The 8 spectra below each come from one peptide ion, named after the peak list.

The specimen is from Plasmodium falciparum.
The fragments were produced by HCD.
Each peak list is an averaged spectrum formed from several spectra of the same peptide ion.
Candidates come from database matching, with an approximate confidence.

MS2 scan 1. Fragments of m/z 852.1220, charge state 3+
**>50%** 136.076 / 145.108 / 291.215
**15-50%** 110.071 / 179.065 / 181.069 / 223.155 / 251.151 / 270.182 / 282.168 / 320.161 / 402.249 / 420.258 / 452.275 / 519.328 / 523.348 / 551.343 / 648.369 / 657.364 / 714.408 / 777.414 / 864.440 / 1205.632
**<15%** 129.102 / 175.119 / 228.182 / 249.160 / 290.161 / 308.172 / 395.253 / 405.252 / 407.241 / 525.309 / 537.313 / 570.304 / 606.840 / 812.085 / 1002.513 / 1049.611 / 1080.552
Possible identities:
  [+144.1021]-HLGVYINNADTYK[+144.1021]EEVEK[+144.1021] (99%)
PTMs: an iTRAQ 4-plex tag on the N-terminus, an iTRAQ 4-plex tag on K13 and an iTRAQ 4-plex tag on K18
Monoisotopic mass: 2553.3440 Da
Intensity explained: 75%
Matched peaks:
mz,ion
291.215,y1
145.108,cleaved tag
136.076,immonium Y
657.364,y8 2+
551.343,b4
420.258,y2
110.071,immonium H
282.168,b1
714.408,b5
519.328,y3
452.275,b3
648.369,y4
320.161,internal-GVY
523.348,a4
777.414,y5
270.182,internal-LGV
402.249,y2-H2O
864.440,y12 2+
395.253,b2
1002.513,y14 2+
1049.611,y6
1080.552,y16 2+
537.313,internal-TYK[+144.1021]
525.309,y6 2+
606.840,y7 2+

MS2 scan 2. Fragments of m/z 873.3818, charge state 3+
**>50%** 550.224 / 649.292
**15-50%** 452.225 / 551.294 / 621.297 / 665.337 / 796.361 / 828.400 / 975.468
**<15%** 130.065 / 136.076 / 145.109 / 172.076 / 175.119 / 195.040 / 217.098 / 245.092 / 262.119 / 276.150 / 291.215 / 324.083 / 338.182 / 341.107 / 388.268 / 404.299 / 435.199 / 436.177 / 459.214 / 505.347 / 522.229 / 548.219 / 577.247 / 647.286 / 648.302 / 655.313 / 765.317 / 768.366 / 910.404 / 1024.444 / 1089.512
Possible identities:
  [+144.1021]-MC[+57.0215]NVFNNEDNFNFYNVNYR (99%)
PTMs: an iTRAQ 4-plex tag on the N-terminus and carbamidomethylation on C2
Monoisotopic mass: 2617.1236 Da
Intensity explained: 84%
Matched peaks:
mz,ion
649.292,b4
550.224,b3
665.337,y5
828.400,y6
621.297,a4
452.225,y3
796.361,b5
551.294,y4
975.468,y7
910.404,b6
136.076,immonium Y
338.182,y2
1089.512,y8
522.229,a3
435.199,y3-NH3
145.109,cleaved tag
436.177,b2
768.366,a5
175.119,y1
262.119,internal-FN
1024.444,b7
276.150,b1

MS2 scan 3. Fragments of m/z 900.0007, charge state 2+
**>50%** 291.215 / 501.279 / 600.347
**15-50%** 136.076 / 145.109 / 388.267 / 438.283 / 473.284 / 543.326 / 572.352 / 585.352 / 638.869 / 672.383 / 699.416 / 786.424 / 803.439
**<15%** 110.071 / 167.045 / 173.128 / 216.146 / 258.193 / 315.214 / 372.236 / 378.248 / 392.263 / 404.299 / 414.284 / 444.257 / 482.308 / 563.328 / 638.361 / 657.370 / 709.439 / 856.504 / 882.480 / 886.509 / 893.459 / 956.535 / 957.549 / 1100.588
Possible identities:
  [+144.1021]-INEVVGSGINSFFK[+144.1021] (99%)
PTMs: an iTRAQ 4-plex tag on the N-terminus and an iTRAQ 4-plex tag on K14
Monoisotopic mass: 1797.9869 Da
Intensity explained: 62%
Matched peaks:
mz,ion
501.279,b3
600.347,b4
291.215,y1
438.283,y2
145.109,cleaved tag
699.416,b5
473.284,a3
585.352,y3
672.383,y4
786.424,y5
572.352,a4
372.236,b2
258.193,b1
1100.588,y9
956.535,y7
882.480,b8-H2O

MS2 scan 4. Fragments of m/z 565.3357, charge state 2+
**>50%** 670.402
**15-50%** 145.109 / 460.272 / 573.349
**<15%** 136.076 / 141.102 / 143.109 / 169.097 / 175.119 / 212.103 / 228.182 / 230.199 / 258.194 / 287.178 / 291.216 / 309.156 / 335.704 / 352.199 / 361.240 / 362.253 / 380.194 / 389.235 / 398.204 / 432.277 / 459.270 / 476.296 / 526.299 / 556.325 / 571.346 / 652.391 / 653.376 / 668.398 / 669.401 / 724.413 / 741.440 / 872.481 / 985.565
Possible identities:
  [+144.1021]-IMAPPNAK[+144.1021] (99%)
PTMs: an iTRAQ 4-plex tag on the N-terminus and an iTRAQ 4-plex tag on K8
Monoisotopic mass: 1128.6569 Da
Intensity explained: 88%
Matched peaks:
mz,ion
670.402,y5
573.349,y4
460.272,b3
145.109,cleaved tag
741.440,y6
291.216,y1
389.235,b2
362.253,y2
258.194,b1
872.481,y7
476.296,y3
335.704,y5 2+
230.199,a1
380.194,internal-APPN
432.277,a3
653.376,y5-NH3
309.156,internal-PPN
459.270,y3-NH3
287.178,y4 2+
169.097,internal-AP
212.103,internal-PN
361.240,a2
141.102,internal-AP-CO
724.413,y6-NH3

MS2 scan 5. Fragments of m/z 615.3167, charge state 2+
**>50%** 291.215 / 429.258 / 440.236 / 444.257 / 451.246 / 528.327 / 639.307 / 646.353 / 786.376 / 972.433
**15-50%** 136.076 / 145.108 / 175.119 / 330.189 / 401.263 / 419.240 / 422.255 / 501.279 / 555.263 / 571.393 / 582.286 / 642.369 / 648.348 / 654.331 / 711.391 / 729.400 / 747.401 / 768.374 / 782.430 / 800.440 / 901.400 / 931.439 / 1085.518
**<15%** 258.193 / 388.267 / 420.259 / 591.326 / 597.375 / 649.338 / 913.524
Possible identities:
  [+144.1021]-IADFGMC[+57.0215]K[+144.1021] (99%)
PTMs: an iTRAQ 4-plex tag on the N-terminus, carbamidomethylation on C7 and an iTRAQ 4-plex tag on K8
Monoisotopic mass: 1228.6188 Da
Intensity explained: 40%
Matched peaks:
mz,ion
444.257,b3
291.215,y1
786.376,y5
972.433,y7
639.307,y4
451.246,y2
145.108,cleaved tag
901.400,y6
582.286,y3
648.348,b5
591.326,b4
258.193,b1

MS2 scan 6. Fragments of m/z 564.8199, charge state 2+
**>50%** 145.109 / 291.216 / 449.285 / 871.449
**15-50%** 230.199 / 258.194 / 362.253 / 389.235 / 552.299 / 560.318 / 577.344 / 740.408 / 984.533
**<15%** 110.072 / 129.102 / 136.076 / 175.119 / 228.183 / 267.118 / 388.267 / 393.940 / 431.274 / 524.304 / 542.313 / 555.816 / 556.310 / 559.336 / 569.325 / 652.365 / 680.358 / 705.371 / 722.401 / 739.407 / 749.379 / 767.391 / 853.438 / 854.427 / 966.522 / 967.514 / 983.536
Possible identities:
  [+144.1021]-IMYQSAK[+144.1021] (99%)
PTMs: an iTRAQ 4-plex tag on the N-terminus and an iTRAQ 4-plex tag on K7
Monoisotopic mass: 1127.6253 Da
Intensity explained: 86%
Matched peaks:
mz,ion
145.109,cleaved tag
449.285,y3
291.216,y1
871.449,y6
740.408,y5
362.253,y2
258.194,b1
560.318,y4-NH3
577.344,y4
230.199,a1
389.235,b2
552.299,b3
524.304,a3
559.336,y4-H2O
680.358,b4
556.310,p-NH3 2+
136.076,immonium Y
555.816,p-H2O 2+
431.274,y3-H2O
854.427,y6-NH3
853.438,y6-H2O
767.391,b5
749.379,b5-H2O
652.365,a4
722.401,y5-H2O

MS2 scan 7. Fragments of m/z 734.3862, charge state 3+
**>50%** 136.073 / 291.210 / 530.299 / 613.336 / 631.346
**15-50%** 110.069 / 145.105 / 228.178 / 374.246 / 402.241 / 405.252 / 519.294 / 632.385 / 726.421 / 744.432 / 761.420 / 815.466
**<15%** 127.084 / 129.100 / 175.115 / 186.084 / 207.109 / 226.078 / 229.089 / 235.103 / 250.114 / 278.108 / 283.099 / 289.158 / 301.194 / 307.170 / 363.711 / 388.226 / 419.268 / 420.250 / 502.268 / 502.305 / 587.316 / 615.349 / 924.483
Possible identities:
  [+144.1021]-GSLQTIAYGQNYEINNK[+144.1021] (99%)
PTMs: an iTRAQ 4-plex tag on the N-terminus and an iTRAQ 4-plex tag on K17
Monoisotopic mass: 2200.1368 Da
Intensity explained: 83%
Matched peaks:
mz,ion
136.073,immonium Y
291.210,y1
613.336,b5-H2O
530.299,b4
631.346,b5
519.294,y3
402.241,b3
405.252,y2
145.105,cleaved tag
815.466,b7
632.385,y4
744.432,b6
374.246,a3
761.420,y5
726.421,b6-H2O
502.268,y3-NH3
289.158,b2
207.109,internal-AY-CO
186.084,internal-GQ
388.226,y2-NH3
229.089,internal-NN
250.114,internal-NY-CO
278.108,internal-NY
235.103,internal-AY
615.349,y4-NH3
502.305,a4
924.483,y6

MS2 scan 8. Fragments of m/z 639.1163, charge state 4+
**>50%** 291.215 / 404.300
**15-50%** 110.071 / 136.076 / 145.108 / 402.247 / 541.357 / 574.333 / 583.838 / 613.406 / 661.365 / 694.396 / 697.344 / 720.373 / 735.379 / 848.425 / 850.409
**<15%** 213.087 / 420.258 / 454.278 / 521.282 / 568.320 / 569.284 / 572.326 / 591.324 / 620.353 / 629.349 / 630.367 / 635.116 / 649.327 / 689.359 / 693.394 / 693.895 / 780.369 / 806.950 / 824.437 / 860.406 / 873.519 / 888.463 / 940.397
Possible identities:
  [+144.1021]-LILEQMQK[+144.1021]DPQALSEHLK[+144.1021] (90%)
PTMs: an iTRAQ 4-plex tag on the N-terminus, an iTRAQ 4-plex tag on K8 and an iTRAQ 4-plex tag on K18
Monoisotopic mass: 2552.4362 Da
Intensity explained: 38%
Matched peaks:
mz,ion
291.215,y1
404.300,y2
694.396,b9 2+
541.357,y3
583.838,y9 2+
613.406,b4
145.108,cleaved tag
110.071,immonium H
806.950,b11 2+